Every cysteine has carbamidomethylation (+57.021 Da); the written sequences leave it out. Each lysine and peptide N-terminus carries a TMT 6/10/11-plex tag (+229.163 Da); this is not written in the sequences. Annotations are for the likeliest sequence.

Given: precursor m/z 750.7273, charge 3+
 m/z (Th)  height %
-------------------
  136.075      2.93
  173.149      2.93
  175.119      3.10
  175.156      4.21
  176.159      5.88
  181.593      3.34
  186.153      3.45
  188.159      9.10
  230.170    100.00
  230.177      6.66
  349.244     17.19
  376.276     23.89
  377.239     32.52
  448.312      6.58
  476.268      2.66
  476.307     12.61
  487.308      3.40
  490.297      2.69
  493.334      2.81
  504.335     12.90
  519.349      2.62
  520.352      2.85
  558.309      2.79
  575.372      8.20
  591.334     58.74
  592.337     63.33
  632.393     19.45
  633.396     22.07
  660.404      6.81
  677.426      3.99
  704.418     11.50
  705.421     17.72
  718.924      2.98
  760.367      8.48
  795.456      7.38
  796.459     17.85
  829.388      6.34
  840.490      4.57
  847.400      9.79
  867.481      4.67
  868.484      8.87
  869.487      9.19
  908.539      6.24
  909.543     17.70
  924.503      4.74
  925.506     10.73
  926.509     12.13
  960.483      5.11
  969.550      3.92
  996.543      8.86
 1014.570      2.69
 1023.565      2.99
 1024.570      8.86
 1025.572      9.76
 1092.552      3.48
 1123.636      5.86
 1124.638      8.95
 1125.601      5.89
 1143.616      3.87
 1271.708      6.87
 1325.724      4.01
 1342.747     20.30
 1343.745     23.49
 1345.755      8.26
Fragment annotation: 175.119 y1, 490.297 y4, 660.404 y6, 1092.552 y10, 558.309 b3, 760.367 b5, 847.400 b6, 960.483 b7, 829.388 b6-18, 230.170 tag ion
Peptide matches:
1) QAESDSLVVTSEDGITTIR (90%)
Modifications: only the fixed ones | Elemental formula: C91[13C]4H161N24[15N]O37 | Precursor error: +0.5 ppm | Bonds covered: 8 of 18 | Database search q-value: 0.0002 | Observed mass: 2249.160 Da
Likely co-fragmented peptide: FVDLYGAQK, 2+, precursor 749.94. Ions: 376.276 y1, 476.307 b2, 504.335 y2, 575.372 y3, 591.334 b3, 632.393 y4, 704.418 b4, 795.456 y5, 867.481 b5, 908.539 y6, 924.503 b6, 1023.565 y7

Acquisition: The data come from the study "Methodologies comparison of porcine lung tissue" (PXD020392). Organism of origin: Sus scrofa domesticus. Recorded for this sample: material: lung tissue; tmt mix: control and hydrogen sulfide inhalation lung samples; fraction: fraction 4. Protease for the digest: trypsin. The spectra come from Orbitrap Fusion Lumos, and fragmentation was by HCD.